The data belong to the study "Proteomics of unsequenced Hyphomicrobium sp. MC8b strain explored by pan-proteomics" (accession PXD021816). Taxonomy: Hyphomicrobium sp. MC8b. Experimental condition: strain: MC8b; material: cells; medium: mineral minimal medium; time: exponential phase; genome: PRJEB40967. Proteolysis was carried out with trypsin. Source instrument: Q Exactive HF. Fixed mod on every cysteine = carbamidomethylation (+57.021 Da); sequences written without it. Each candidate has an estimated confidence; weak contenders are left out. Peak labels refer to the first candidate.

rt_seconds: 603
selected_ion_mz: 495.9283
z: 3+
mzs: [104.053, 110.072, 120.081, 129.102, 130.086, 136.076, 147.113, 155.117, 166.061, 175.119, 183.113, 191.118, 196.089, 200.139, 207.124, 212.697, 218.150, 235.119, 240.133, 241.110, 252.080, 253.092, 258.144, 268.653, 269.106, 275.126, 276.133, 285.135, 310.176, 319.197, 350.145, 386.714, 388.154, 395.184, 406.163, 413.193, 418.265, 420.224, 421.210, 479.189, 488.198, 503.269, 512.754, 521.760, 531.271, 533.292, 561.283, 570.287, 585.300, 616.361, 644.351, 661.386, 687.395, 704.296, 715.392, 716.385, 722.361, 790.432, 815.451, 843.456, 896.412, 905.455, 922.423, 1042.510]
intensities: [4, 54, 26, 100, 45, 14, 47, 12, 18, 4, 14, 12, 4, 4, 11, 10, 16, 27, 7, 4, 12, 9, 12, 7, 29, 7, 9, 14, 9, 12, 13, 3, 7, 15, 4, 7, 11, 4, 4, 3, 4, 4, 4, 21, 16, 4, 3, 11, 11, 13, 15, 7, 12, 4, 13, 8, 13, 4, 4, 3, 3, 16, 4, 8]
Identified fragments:
147.113	y1 +K
905.455	y8
1042.510	y9 +H
521.760	y9++
570.287	y10++ +P
200.139	b2 +KA
129.102	y1-H2O
130.086	y1-NH3
258.144	y2-H2O
512.754	y9-H2O++
561.283	y10-H2O++
183.113	b2-NH3
110.072	Imm-H
120.081	Imm-F
Possible sequences:
  KAFPHSN(+0.98)KEIGEK (moderate, 70%)
  none of these (very low, 30%)
Precursor neutral mass: 1484.763 Da